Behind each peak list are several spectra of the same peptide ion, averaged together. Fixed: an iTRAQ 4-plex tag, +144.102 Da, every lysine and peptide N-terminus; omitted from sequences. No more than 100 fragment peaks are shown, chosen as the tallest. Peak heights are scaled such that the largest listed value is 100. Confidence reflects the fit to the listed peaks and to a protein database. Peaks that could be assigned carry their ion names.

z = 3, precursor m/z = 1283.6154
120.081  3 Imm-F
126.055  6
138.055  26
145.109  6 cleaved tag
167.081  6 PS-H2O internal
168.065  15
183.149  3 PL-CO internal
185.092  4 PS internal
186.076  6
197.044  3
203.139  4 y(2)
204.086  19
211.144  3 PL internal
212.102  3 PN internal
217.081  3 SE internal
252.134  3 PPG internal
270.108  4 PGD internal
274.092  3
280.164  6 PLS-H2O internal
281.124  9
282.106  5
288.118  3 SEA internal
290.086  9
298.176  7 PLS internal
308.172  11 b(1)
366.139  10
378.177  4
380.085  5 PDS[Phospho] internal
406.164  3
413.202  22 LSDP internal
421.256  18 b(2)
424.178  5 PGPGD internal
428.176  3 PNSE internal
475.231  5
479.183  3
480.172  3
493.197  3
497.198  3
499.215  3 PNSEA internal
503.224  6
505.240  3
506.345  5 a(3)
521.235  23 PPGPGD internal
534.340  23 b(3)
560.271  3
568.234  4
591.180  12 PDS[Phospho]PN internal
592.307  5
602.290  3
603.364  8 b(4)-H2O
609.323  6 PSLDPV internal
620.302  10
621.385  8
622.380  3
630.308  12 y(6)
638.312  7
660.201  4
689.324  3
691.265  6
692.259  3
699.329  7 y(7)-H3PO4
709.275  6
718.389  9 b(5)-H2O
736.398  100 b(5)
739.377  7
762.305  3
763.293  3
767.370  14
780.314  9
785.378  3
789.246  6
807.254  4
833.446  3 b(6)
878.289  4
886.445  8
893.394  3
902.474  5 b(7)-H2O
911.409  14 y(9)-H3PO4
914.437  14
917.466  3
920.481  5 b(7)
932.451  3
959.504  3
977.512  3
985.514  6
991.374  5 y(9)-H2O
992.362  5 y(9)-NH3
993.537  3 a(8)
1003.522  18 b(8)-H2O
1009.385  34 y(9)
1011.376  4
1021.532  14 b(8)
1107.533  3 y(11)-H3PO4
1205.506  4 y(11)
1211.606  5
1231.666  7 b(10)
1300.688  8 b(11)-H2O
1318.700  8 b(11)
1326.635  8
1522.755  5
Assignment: YLLSDPSTPLSPPGPGDVFFPSLDPVPDS[Phospho]PNSEAI
Conf.: 85%
Runners-up: another sequence or form [15%]
Intensity explained: 59% | Cleavages seen: 13 of 34 | Organism: Mus musculus | Stretches of unproven order: S4-D5, P9-L10, P12-D24, P25-V26, P27-S29, P30-E33, A34-I35

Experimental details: The sample was prepared from Mus musculus. Fragmentation was done with HCD.